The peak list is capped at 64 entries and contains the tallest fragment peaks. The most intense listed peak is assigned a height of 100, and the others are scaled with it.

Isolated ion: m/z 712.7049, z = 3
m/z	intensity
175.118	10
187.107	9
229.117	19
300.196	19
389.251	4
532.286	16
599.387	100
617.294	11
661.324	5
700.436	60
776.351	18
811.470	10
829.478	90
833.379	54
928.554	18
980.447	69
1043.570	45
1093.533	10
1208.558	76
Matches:
- RFLDEN[+0.9840]GFLDVETPILTR | very strong
Modified residues: deamidation on N6 | Chemical formula: C96H150N24O31 | Calculated monoisotopic mass: 2135.0899 Da | Error: +1.4 ppm | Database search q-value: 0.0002 | From protein: Aspartate--tRNA(Asp/Asn) ligase (aspS, Q88NJ4) | Location: 153-170 | Taxon: Pseudomonas putida
Matched peaks: y1 at 175.118; int(LD) at 229.117; y5 2+ at 300.196; y3 at 389.251; b4 at 532.286; y5 at 599.387; b5 at 661.324; y6 at 700.436; b6 at 776.351; y7-H2O at 811.470; y7 at 829.478; b7 at 833.379; y8 at 928.554; b8 at 980.447; y9 at 1043.570; b9 at 1093.533; b10 at 1208.558

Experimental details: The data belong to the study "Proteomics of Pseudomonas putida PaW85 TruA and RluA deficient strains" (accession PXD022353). Origin (species): Pseudomonas putida KT2440. Conditions of this sample: strain: PaW85 (KT2440 isogenic); material: whole cells; genotype: rluA deletion; medium: M9 glucose + casamino acids; time: mid-log phase. Digestion: trypsin. Measurements were performed with LTQ Orbitrap XL as the instrument.